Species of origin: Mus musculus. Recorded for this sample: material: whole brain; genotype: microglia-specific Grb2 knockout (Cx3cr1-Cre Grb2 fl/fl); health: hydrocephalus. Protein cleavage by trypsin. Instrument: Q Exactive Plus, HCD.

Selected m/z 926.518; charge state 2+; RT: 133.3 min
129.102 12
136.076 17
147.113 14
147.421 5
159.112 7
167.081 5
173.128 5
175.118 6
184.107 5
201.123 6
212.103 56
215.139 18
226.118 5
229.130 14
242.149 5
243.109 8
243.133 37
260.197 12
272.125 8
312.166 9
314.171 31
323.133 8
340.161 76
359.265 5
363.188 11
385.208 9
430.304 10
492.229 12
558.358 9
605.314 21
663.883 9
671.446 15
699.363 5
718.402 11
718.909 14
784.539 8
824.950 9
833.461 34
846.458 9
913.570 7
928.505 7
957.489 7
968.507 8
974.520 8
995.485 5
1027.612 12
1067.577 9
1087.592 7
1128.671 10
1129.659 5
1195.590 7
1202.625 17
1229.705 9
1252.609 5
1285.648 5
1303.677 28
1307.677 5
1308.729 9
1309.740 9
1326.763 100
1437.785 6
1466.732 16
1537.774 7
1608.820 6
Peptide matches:
  SVPNQPTTNEILQAVLK, probability 0.90
Modifications: none
Molecular formula: C81H138N22O27
Calculated monoisotopic mass: 1851.0102 Da
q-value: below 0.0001
Organism: Mus musculus
Neutral mass: 1851.021 Da
Order taken from the database: S1-V2, P3-Q5, E10-I11
Assigned peaks: 147.113 y1 +K, 260.197 y2 +L, 359.265 y3 +V, 430.304 y4 +A, 558.358 y5 +Q, 671.446 y6 +L, 913.570 y8 +EI, 1027.612 y9 +N, 1128.671 y10 +T, 1229.705 y11 +T, 1326.763 y12 +P, 663.883 y12^2+, 833.461 y15^2+ +PNQ, 129.102 y1-H2O, 1309.740 y12-NH3, 1437.785 y13-NH3, 718.909 y13-H2O^2+, 824.950 y15-NH3^2+, 159.112 a2, 340.161 int. PNQ
Probably co-isolated: LEAAYTDLQQILESEK, charge 2, m/z 925.97; its peaks: 243.133 b2, 314.171 b3, 363.188 y3, 385.208 b4, 492.229 y4, 605.314 y5, 718.402 y6, 846.458 y7, 974.520 y8, 1087.592 y9, 1202.625 y10, 1303.677 y11, 1466.732 y12, 1537.774 y13, 1608.820 y14